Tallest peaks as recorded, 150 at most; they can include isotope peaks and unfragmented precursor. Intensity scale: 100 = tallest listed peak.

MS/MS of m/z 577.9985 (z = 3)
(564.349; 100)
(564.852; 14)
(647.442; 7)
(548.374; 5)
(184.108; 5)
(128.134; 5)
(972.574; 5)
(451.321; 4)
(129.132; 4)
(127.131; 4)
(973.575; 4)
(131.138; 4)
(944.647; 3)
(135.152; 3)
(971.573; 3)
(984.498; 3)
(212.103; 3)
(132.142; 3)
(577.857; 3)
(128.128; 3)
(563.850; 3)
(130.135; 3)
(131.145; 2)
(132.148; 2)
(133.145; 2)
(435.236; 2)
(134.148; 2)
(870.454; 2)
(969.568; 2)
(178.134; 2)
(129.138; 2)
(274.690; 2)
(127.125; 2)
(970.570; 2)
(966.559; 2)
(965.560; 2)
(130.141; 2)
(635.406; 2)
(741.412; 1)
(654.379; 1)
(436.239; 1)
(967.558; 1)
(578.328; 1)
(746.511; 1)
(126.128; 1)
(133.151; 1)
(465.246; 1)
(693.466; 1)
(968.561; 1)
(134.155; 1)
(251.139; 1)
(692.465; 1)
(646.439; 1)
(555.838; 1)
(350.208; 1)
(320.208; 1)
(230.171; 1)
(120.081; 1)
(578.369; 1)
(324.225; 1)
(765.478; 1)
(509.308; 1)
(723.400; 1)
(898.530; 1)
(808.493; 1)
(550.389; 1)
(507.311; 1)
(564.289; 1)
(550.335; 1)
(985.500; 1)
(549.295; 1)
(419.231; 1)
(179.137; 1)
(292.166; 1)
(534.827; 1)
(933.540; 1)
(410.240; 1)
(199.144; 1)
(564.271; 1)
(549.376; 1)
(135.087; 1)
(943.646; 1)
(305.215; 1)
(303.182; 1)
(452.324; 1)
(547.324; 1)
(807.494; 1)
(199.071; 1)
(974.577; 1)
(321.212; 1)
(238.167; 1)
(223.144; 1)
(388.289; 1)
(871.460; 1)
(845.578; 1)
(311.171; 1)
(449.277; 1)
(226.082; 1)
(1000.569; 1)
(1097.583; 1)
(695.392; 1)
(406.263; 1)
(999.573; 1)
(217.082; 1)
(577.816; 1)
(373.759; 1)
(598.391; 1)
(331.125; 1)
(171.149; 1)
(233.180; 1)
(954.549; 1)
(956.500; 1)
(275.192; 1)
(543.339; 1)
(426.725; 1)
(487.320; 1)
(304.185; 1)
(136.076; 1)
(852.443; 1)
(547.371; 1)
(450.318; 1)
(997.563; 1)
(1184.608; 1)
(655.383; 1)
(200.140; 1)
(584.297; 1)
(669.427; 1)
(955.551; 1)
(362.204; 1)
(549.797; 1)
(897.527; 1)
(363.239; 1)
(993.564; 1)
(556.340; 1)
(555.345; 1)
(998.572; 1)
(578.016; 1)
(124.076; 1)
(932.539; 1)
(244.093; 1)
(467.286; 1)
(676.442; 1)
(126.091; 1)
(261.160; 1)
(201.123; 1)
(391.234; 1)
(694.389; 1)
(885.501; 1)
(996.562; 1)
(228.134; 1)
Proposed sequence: [+304.2071]-TTFSENLSPK[+304.2071] - 0.90
PTMs: a TMTpro tag on the N-terminus and a TMTpro tag on K10
Calculated mass: 1730.9700 Da
Precursor error: +2.1 ppm
Matched intensity: 26%
Source protein: Bridge-like lipid transfer protein family member 1 (Bltp1, A2AAE1)
Taxon: Mus musculus
Stretches of unproven order: none
What each peak is: 120.081 -> imm(F); 126.128 -> reporter ion; 127.125 -> reporter ion; 127.131 -> reporter ion; 128.128 -> reporter ion; 128.134 -> reporter ion; 129.132 -> reporter ion; 129.138 -> reporter ion; 130.135 -> reporter ion; 130.141 -> reporter ion; 131.138 -> reporter ion; 131.145 -> reporter ion; 132.142 -> reporter ion; 132.148 -> reporter ion; 133.145 -> reporter ion; 133.151 -> reporter ion; 134.148 -> reporter ion; 134.155 -> reporter ion; 135.152 -> reporter ion; 274.690 -> y2^2; 275.192 -> y2^2 isotope; 305.215 -> cleaved tag; 406.263 -> b1; 451.321 -> y1; 452.324 -> y1 isotope; 507.311 -> b2; 548.374 -> y2; 549.376 -> y2 isotope; 635.406 -> y3; 654.379 -> b3; 655.383 -> b3 isotope; 723.400 -> b4-H2O; 741.412 -> b4; 852.443 -> b5-H2O; 870.454 -> b5; 871.460 -> b5 isotope; 956.500 -> a6; 984.498 -> b6; 985.500 -> b6 isotope; 1097.583 -> b7; 1184.608 -> b8

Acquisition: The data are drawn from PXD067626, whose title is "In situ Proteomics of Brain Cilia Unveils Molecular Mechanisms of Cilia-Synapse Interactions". The sample was sourced from Mus musculus. The sample: extract: streptavidin-enriched biotinylated proteins; fraction: fraction 7. Digestion of the proteins employed trypsin. Which fragmentation method? HCD.